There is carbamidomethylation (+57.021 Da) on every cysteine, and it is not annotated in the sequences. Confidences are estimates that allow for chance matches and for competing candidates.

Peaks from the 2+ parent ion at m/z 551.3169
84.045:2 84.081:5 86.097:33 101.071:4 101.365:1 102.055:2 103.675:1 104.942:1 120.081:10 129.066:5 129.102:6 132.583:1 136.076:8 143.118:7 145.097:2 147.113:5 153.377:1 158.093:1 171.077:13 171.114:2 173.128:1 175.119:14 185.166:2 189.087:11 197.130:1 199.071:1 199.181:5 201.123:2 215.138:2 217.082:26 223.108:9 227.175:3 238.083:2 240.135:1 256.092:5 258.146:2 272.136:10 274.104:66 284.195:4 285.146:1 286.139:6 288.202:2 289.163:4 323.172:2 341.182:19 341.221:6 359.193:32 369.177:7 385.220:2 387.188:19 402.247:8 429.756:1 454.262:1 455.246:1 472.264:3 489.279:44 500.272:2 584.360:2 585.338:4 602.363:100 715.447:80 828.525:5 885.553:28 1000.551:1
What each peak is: y1 +R 175.119, y2 +N 289.163, y3 +I 402.247, y4 +S 489.279, y5 +I 602.363, y6 +I 715.447, y7 +L 828.525, y8 +G 885.553, b2 +TD 217.082, b3 +G 274.104, b4 +L 387.188, b5 +I 500.272, y1-NH3 158.093, y2-NH3 272.136, y3-NH3 385.220, y5-NH3 585.338, b2-H2O 199.071, b3-H2O 256.092, b4-H2O 369.177, a2 189.087, a4 359.193, internal GL-CO 143.118, internal GL 171.114, internal IS-CO 173.128, internal LI-CO 199.181, internal IS 201.123, internal LI 227.175, internal GLI 284.195, internal DGL 286.139, imm. L/I 86.097
Possible peptides: {"TDGLIISINR": 0.99}
PTMs: none | Elemental formula: C47H84N14O16 | Monoisotopic mass: 1100.6190 Da | Matched intensity: 81% | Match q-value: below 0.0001 | Residues whose order the peaks leave open: T1-D2

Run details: Sample source (organism): Verticillium dahliae JR2. The digestion used trypsin. The measurements were made on Q Exactive HF. Fragments with a clear isotope pattern were recalculated as singly charged ions.